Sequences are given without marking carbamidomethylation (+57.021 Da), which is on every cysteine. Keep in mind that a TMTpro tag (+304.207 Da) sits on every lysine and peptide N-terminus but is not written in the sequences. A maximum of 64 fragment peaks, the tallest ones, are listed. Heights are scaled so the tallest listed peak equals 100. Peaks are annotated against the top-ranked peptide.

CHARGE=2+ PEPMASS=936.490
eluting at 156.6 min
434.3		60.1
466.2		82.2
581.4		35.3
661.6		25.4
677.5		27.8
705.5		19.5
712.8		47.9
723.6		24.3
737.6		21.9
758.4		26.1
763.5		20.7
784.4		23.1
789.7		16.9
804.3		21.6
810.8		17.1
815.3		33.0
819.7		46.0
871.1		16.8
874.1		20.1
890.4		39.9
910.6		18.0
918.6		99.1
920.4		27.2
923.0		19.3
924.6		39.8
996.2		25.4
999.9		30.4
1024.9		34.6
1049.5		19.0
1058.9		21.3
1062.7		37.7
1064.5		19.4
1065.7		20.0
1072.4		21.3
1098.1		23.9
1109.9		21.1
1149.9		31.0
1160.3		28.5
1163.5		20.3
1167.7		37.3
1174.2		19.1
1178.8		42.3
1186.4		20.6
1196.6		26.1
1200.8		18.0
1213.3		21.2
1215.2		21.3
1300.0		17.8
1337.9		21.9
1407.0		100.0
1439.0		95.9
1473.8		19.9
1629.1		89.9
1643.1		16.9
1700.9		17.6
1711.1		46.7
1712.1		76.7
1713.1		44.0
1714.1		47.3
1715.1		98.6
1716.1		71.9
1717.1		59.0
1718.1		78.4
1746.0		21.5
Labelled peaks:
y3	466.2
y4	581.4
y9	1167.7
y11	1337.9
y12	1439.0
b1	434.3
b4	705.5
b5	819.7
b6	918.6
b7	1065.7
b8	1178.8
b10	1407.0
a4 or y5-NH3	677.5
Candidate: ETGLNVFLLDMCR (firm)
Modified residues: only the fixed ones
Intensity explained: 30%
Observed mass: 1870.965 Da
Order not fixed by the main ion series: G3-L4, M11-R13

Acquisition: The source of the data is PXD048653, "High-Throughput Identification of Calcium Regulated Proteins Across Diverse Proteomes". Organism of origin: Homo sapiens. Conditions of this sample: strain: HEK293T; material: cell lysate, soluble fraction after heating; treatment: thermal gradient 42-62 °C (PISA). The proteins underwent trypsin digestion. Instrument and fragmentation method: Orbitrap Eclipse, CID. Fragment m/z values are accurate only to about 0.5.